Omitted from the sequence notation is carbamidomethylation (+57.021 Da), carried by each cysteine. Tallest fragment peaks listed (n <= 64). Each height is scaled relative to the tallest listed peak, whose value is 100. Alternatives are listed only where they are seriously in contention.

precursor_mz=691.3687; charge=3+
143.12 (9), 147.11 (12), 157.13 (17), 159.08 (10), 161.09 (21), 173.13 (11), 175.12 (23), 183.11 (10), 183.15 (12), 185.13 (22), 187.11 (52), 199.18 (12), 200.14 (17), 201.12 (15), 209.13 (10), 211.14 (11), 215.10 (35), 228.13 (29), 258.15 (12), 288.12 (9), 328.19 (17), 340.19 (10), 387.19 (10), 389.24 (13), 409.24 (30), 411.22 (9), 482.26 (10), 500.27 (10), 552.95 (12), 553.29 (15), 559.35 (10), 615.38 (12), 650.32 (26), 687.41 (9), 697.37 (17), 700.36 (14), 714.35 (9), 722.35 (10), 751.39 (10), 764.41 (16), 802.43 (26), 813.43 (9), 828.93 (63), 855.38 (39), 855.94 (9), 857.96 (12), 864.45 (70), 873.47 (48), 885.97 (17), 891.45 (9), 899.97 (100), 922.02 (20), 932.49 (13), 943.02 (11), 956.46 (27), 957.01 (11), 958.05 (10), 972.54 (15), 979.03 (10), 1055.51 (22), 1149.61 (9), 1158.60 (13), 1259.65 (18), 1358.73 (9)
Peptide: DVLATDVVTGEVADQGLIEK
Match confidence: 0.90
Calculated mass: 2071.0685 Da; Error: +7.6 ppm; Bond coverage: 14 of 19; Measured neutral mass: 2071.084 Da
Ions assigned:
y1: 147.11
y3: 389.24
y5: 559.35
y6: 687.41
y7: 802.43
y8: 873.47
y9: 972.54
y11: 1158.60
y12: 1259.65
y13: 1358.73
y19++: 979.03
b2: 215.10
b3: 328.19
b5: 500.27
b8: 813.43
y2-H2O: 258.15
y16-NH3++: 828.93
y17-NH3++: 864.45
b5-H2O: 482.26
a2: 187.11
internal ATD: 288.12
internal ATDV: 387.19

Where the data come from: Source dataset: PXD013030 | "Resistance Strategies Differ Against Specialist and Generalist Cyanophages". Digestion enzyme: trypsin. MS instrument: Q Exactive | fragmentation: HCD.